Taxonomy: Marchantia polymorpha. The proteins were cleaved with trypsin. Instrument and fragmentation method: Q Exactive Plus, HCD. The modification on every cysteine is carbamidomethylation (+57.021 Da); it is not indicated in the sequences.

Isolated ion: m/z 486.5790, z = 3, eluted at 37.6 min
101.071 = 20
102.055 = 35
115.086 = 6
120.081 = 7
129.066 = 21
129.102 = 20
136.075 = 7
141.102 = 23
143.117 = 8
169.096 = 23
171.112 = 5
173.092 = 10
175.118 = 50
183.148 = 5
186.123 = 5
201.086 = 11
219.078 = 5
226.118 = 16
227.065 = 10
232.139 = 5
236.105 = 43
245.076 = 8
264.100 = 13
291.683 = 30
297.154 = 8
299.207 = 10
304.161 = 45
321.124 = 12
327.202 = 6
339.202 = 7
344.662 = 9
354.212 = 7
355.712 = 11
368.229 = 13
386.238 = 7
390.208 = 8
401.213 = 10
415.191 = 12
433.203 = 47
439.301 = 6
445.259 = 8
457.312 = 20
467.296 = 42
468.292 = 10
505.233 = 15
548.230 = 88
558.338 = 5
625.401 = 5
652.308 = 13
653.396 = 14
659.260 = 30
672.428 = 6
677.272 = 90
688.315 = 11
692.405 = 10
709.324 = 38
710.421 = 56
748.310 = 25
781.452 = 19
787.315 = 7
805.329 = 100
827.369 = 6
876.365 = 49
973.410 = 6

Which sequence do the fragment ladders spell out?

The precursor ion (m/z 486.5790, charge 3+) has a neutral mass of 1456.715 Da.

The y ions, taken from the C-terminus, build up from water plus a proton (19.018):
y1 175.118: +156.100 = R
y2 304.161: +129.043 = E
y3 433.203: +129.042 = E
y4 548.230: +115.027 = D
y5 677.272: +129.042 = E
y6 748.310: +71.038 = A
y7 805.329: +57.019 = G
y8 876.365: +71.036 = A
y9 973.410: +97.045 = P
End of the y ladder to MH+: 484.31 = unidentified residues

Take a proton (1.007) as the start and read the b series from the N-terminus:
b2 186.123: +185.116 = a gap that could be G + K
b3 299.207: +113.084 = L/I
b4 386.238: +87.031 = S
b 653.396: +267.158 = unidentified residues
b 710.421: +57.025 = G
b 781.452: +71.031 = A

Given the precursor mass, the b ion at 386.238 and the y ion at 973.410 break bonds that are 99.08 apart: V

Partial sequence: <185.116>LSVPAGAEDEER. I and L are not distinguished.

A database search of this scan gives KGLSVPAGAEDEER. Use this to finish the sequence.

The gap of 185.116 is KG, calculated 185.116.
Whole peptide: calculated 1456.716 Da, measured 1456.715.

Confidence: 99%
Peaks accounted for:
805.329,y7
677.272,y5
548.230,y4
710.421,b8
175.118,y1
876.365,y8
433.203,y3
304.161,y2
467.296,b5-H2O
102.055,E immonium
291.683,b6++
659.260,y5-H2O
748.310,y6
169.096,b2-NH3
141.102,b3-H2O++
129.066,int AG
101.071,int AG-CO
781.452,b9
226.118,int PAG
653.396,b7
368.229,b4-H2O
415.191,y3-H2O
355.712,b8++
201.086,int AE
173.092,int AE-CO
692.405,b8-H2O
227.065,int ED-H2O
299.207,b3
245.076,int ED
297.154,int PAGA
143.117,int GL-CO
787.315,y7-H2O
386.238,b4
973.410,y9
327.202,b7++
186.123,b2
171.112,int GL
625.401,a7